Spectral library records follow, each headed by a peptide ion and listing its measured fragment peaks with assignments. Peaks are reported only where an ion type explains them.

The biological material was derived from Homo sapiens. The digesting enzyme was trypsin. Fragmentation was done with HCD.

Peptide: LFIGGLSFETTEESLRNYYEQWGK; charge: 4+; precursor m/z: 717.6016
101.071	7	imm(Q)
102.055	16	imm(E)
120.081	100	imm(F)
129.102	10	y1-H2O
130.086	8	y1-NH3
136.075	19	imm(Y)
143.118	4	IG-CO internal
147.113	10	y1
159.091	21	imm(W)
171.113	6	IG internal
175.107	4	TT-CO internal
185.092	4	TT-H2O internal
186.123	4	y2-H2O
203.102	7	TT internal
204.134	27	y2
207.112	14	SF-CO internal
213.087	4	ET-H2O internal
228.134	19	IGG internal
231.097	5	ET internal
233.164	65	a2
235.107	9	SF internal
249.122	4	FE-CO internal
261.159	42	b2
277.118	8	FE internal
315.164	6	GGLS internal
341.218	4	IGGL internal
364.149	4	SFE internal
374.242	3	b3
375.202	7	FIGG internal
390.213	27	y3
460.291	6	a5
488.285	8	b5
500.259	3	y4-H2O
501.243	8	y4-NH3
518.271	8	y4
601.370	4	b6
647.313	11	y5
670.391	5	b7-H2O
722.351	10	y11^2
722.855	10	y11^2 iso1
778.367	3	y12-NH3^2
786.874	22	y12^2
810.376	9	y6
842.885	5	y13-NH3^2
851.394	22	y13^2
893.406	4	y14-NH3^2
901.918	22	y14^2
943.437	4	y15-H2O^2
952.441	27	y15^2
1007.957	9	y16-H2O^2
1016.963	14	y16^2
1081.496	5	y17-H2O^2
1090.494	5	y17^2
1125.009	8	y18-H2O^2
1134.009	7	y18^2
Certainty: 99%

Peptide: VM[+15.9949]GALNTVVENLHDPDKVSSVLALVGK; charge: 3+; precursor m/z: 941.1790
129.103	17	y1-H2O
183.114	22	b2-CH4SO
186.124	9	y2-H2O
204.135	31	y2
205.065	22	M[+15.9949]G internal
240.135	10	b3-CH4SO
247.112	72	b2
276.102	27	M[+15.9949]GA internal
303.205	19	y3
304.134	46	b3
311.172	7	b4-CH4SO
347.176	33	a4
375.171	61	b4
389.186	24	M[+15.9949]GAL internal
416.290	19	y4
424.256	20	b5-CH4SO
440.254	8	PDKV internal
460.262	28	a5
487.326	17	y5
488.256	43	b5
538.304	8	b6-CH4SO
585.277	8	b6-NH3
600.413	10	y6
602.299	21	b6
656.898	48	y13^2
685.343	8	b7-H2O
686.320	13	b7-NH3
703.349	14	b7
714.407	14	y14^2
755.378	10	b14^2
782.947	9	y15^2
784.416	11	b8-H2O
785.386	16	b8-NH3
802.424	14	b8
859.147	17	y25^3
873.549	17	y9
883.480	7	b9-H2O
884.466	9	b9-NH3
896.503	16	y17^2
908.158	29	y26^3
919.851	50	precursor-CH4SO^3
935.178	20	precursor-H2O^3
935.510	46	precursor-NH3^3
961.025	26	y18^2
1010.562	54	y19^2
1060.099	32	y20^2
1100.713	9	y11
1110.621	38	y21^2
1158.641	8	y22-H2O^2
1159.125	13	y22-NH3^2
1167.642	58	y22^2
1168.143	96	y22^2 iso1
1215.684	8	y23-NH3^2
1224.194	50	y23^2
1279.705	18	y25-NH3^2
1288.225	100	y25^2
1312.789	28	y13
1394.707	7	b13
1509.745	13	b14
Certainty: 99%